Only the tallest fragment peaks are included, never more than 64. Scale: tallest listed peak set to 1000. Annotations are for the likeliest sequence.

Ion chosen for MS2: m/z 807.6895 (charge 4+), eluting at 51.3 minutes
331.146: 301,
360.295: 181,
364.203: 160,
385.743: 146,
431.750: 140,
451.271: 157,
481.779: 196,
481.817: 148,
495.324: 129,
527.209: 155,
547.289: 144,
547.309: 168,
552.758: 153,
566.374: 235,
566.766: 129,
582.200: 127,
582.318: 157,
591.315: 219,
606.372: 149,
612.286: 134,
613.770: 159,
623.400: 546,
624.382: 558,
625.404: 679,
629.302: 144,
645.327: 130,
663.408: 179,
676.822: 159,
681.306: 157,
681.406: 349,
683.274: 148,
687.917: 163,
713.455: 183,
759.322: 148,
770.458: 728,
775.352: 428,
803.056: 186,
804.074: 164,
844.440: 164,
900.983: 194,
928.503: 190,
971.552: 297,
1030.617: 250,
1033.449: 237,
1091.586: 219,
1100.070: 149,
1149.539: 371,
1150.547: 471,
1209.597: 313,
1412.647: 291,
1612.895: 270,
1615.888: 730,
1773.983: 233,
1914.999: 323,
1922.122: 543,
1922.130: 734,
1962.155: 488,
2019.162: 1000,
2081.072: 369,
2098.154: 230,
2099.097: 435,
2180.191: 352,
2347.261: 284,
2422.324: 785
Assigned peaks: 2019.162: y19; 770.458: y6; 624.382: b6; 623.400: y5; 1922.122: y18; 2099.097: b22; 2081.072: b22-H2O; 1914.999: b20; 1209.597: b12; 1030.617: y8; 481.779: b10++; 900.983: b18++; 844.440: b17++; 606.372: b6-H2O; 385.743: y6++; 645.327: b13-NH3++
Interpretation: IPKPSTPPGSSC(+57.02)PPGNILGGPSVFIFPPK(+57.02)PK - 35%

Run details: This sample is of Arabidopsis thaliana origin. Experimental condition: material: seedlings; time: 10 days; extract: anti-GFP immunoprecipitation. The protease here was trypsin. Instrument: timsTOF Pro; fragmentation: CID.